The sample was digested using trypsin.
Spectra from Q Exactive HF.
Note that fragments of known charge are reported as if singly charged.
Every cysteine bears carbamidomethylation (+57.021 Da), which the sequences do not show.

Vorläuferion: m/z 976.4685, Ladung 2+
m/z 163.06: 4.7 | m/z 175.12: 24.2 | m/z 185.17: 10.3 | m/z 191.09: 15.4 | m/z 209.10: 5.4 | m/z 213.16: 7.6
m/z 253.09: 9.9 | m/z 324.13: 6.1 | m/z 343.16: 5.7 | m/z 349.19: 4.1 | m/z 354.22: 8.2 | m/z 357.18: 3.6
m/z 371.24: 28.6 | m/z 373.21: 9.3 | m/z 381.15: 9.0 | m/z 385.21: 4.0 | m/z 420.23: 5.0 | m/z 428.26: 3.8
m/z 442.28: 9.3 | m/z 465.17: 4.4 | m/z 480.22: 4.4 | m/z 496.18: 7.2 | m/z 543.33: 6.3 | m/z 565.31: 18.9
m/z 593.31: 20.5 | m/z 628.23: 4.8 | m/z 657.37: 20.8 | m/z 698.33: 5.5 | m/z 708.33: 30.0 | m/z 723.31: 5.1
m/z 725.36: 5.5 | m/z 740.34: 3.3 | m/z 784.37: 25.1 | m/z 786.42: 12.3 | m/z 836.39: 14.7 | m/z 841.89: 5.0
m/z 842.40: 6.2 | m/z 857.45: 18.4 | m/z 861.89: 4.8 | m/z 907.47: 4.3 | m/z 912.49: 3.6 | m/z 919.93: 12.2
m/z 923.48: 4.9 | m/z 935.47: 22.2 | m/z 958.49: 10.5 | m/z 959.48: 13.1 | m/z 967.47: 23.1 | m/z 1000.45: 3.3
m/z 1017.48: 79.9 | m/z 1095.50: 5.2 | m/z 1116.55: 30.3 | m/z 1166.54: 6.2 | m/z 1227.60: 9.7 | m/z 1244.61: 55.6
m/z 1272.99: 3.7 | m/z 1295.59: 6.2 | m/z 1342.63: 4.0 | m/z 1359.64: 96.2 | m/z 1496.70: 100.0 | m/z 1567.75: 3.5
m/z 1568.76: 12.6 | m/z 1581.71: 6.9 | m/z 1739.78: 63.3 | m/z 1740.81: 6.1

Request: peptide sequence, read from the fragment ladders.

The precursor has m/z 976.4685 and charge 2+, which gives a neutral mass of 1950.922 Da.

y series from the C-terminal end, starting value H2O + H+ (19.018):
y1 175.12: +156.10 = R
y3 371.24: +196.12 = a gap that fits P + V (order open)
y4 442.28: +71.04 = A
y5 543.33: +101.05 = T
y6 657.37: +114.04 = N
y7 786.42: +129.05 = E
y8 857.45: +71.03 = A
y9 1017.48: +160.03 = C(+57.02)
y10 1116.55: +99.07 = V
y11 1244.61: +128.06 = Q
y12 1359.64: +115.03 = D
y13 1496.70: +137.06 = H
y14 1567.75: +71.05 = A
y16 1739.78: +172.03 = a gap that fits D + G (order open)
Step from the final y ion to the whole peptide (MH+): 212.15 = a gap that fits L/I + V (order open)

Take a proton (1.007) as the start and read the b series from the N-terminus:
b2 213.16: +212.15 = a gap that fits L/I + V (order open)
b4 385.21: +172.05 = a gap that fits D + G (order open)
b6 593.31: +208.10 = a gap that fits A + H (order open)
b7 708.33: +115.02 = D
b8 836.39: +128.06 = Q
b9 935.47: +99.08 = V
b10 1095.50: +160.03 = C(+57.02)
b11 1166.54: +71.04 = A
b12 1295.59: +129.05 = E
b? 1581.71: +286.12 = a gap (residues unknown)
What is left from the last b ion to MH+ less water: 352.21 = a gap (residues unknown)

These singly charged ions give only part of the sequence: <212.15><172.05>AHDQVCAENTA<196.12>R.

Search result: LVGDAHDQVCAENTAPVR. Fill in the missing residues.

212.15: LV, 212.152 by calculation
172.05: GD, 172.048 by calculation
196.12: PV, 196.121 by calculation
Whole peptide: calculated 1950.922 Da, measured 1950.922.

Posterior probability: 99%
Identified fragments: y1 at 175.12, y3 at 371.24, y4 at 442.28, y5 at 543.33, y6 at 657.37, y7 at 786.42, y8 at 857.45, y9 at 1017.48, y10 at 1116.55, y11 at 1244.61, y12 at 1359.64, y13 at 1496.70, y14 at 1567.75, y14 2+ at 784.37, y15 2+ at 841.89, y16 at 1739.78, y17 2+ at 919.93, b2 at 213.16, b4 at 385.21, b6 at 593.31, b7 at 708.33, b8 at 836.39, b9 at 935.47, b10 at 1095.50, b11 at 1166.54, b12 at 1295.59, b15 at 1581.71, y3-NH3 at 354.22, y9-NH3 at 1000.45, y11-NH3 at 1227.60, y12-NH3 at 1342.63, y13-NH3 2+ at 740.34, y16-NH3 2+ at 861.89, a2 at 185.17, a6 at 565.31, a9 at 907.47, precursor-H2O 2+ at 967.47, int(AH) at 209.10, int(HD) at 253.09, int(DAH) at 324.13, int(DQV) at 343.16, int(HDQ) at 381.15, int(HDQV) at 480.22, y15 2+ iso1 at 842.40